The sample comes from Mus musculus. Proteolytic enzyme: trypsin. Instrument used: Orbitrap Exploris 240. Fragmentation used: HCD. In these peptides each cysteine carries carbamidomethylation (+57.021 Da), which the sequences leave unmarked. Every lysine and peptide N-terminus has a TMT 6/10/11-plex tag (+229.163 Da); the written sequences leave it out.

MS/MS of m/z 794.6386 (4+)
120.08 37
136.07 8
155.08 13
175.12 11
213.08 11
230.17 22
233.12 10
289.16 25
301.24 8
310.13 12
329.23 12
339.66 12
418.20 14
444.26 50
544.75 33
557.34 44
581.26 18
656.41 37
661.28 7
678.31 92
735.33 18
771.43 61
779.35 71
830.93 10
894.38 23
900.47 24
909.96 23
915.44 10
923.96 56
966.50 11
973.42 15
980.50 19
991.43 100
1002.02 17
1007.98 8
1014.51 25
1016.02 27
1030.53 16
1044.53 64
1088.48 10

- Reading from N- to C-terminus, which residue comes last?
  It is arginine (R).

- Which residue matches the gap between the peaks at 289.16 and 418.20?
  That is a gap of 129.04, so it matches glutamate (E) (residue mass 129.04).

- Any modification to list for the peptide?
  No modification to report.

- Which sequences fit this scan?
  VDLVDENFTELRGEIAGPPDTPYEGGR
How sure: almost certain, 99%

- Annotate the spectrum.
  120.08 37 immonium F
136.07 8 immonium Y
155.08 13 internal GP
175.12 11 y1
213.08 11 internal PD
230.17 22 intact tag
233.12 10 unassigned
289.16 25 y3
301.24 8 a1
310.13 12 internal PPD
329.23 12 b1
339.66 12 y6(2+)
418.20 14 y4
444.26 50 b2
544.75 33 y10(2+)
557.34 44 b3
581.26 18 y5
656.41 37 b4
661.28 7 y6-NH3
678.31 92 y6
735.33 18 unassigned
771.43 61 b5
779.35 71 y7
830.93 10 b12(2+)
894.38 23 y8
900.47 24 b6
909.96 23 unassigned
915.44 10 b14-NH3(2+)
923.96 56 b14(2+)
966.50 11 unassigned
973.42 15 y9-H2O
980.50 19 b15(2+)
991.43 100 y9
1002.02 17 unassigned
1007.98 8 y19(2+)
1014.51 25 b7
1016.02 27 b16(2+)
1030.53 16 unassigned
1044.53 64 b17(2+)
1088.48 10 y10

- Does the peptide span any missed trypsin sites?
  1: after R12.

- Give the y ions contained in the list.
  y1, y3, y4, y5, y6, y7, y8, y9, y10 and y19.